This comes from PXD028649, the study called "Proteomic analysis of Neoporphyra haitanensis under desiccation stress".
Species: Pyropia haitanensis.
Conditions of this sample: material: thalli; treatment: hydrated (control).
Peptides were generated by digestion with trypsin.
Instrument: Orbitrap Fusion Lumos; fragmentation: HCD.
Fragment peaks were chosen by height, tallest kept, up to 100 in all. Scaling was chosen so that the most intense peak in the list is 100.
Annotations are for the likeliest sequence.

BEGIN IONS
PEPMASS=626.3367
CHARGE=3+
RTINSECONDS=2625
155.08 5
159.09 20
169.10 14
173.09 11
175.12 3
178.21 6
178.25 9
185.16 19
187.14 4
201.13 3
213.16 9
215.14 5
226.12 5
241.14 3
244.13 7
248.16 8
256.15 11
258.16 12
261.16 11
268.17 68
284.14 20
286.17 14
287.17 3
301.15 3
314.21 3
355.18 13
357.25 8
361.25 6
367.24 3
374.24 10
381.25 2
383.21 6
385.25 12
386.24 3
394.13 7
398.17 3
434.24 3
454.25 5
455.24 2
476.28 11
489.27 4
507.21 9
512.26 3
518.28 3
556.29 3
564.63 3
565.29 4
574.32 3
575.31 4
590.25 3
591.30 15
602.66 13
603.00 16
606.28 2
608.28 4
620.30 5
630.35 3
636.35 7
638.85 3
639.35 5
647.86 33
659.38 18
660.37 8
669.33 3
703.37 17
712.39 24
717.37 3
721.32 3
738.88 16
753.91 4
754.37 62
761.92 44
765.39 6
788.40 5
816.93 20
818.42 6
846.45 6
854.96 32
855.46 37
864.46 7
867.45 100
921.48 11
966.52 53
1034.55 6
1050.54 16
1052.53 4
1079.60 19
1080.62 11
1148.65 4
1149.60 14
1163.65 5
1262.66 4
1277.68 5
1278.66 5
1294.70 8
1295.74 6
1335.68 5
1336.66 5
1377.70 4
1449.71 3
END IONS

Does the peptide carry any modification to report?
Yes, deamidation on N11.

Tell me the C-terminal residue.
Lysine [K].

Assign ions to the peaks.
* 261.16 = y2 +NK
* 374.24 = y3 +L
* 489.27 = y4 +D
* 659.38 = y6 +GL
* 647.86 = y12^2+
* 712.39 = y13^2+ +E
* 761.92 = y14^2+ +V
* 854.96 = y15^2+ +W
* 602.66 = y16^3+ +P
* 169.10 = b2 +AP
* 355.18 = b3 +W
* 454.25 = b4 +V
* 244.13 = y2-17
* 1277.68 = y12-17
* 638.85 = y12-18^2+
* 639.35 = y12-17^2+
* 846.45 = y15-17^2+
* 565.29 = b5-18
* 383.21 = int PWV
* 512.26 = int PWVE
* 636.35 = int PLRGPN[Deamidated]
* 159.09 = imm(W)
* 603.00 = y16^3+ M+1
* 855.46 = y15^2+ M+1

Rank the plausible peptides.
{"APWVEPLRGPN[Deamidated]GLDLNK": 0.95}